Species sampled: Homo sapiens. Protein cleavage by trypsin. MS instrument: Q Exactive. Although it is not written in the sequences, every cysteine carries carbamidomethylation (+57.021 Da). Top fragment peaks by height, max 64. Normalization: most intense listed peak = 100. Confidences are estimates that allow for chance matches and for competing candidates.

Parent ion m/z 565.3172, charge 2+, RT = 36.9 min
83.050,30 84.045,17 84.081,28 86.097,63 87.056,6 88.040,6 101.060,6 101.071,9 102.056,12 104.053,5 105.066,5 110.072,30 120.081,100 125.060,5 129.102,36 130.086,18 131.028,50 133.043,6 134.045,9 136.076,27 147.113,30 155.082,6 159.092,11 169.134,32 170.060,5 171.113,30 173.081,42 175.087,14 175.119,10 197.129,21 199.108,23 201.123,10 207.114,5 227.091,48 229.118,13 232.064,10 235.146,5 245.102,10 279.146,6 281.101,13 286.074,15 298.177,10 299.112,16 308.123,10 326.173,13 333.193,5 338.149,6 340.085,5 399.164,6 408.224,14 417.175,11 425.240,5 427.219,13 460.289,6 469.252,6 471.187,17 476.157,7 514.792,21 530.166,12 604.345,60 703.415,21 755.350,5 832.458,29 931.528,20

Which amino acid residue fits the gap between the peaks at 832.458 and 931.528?
A residue mass of 99.068, that of valine (V), matches the observed gap of 99.070.

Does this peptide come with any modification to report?
Nope.

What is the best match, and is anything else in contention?
TPVEVPVGGFK
P(correct): 99%

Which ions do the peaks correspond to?
84.045 (E-H2O immonium); 84.081 (K-NH3 immonium); 102.056 (E immonium); 120.081 (F immonium); 129.102 (y1-H2O); 130.086 (y1-NH3); 147.113 (y1); 171.113 (a2); 199.108 (b2); 298.177 (b3); 326.173 (internal-PVE); 333.193 (y3-H2O); 408.224 (y4); 425.240 (internal-PVEV); 427.219 (b4); 514.792 (y10(2+)); 604.345 (y6); 703.415 (y7); 832.458 (y8); 931.528 (y9)

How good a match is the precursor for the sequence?
Since the calculated m/z is 565.3162, the error works out to +1.7 ppm.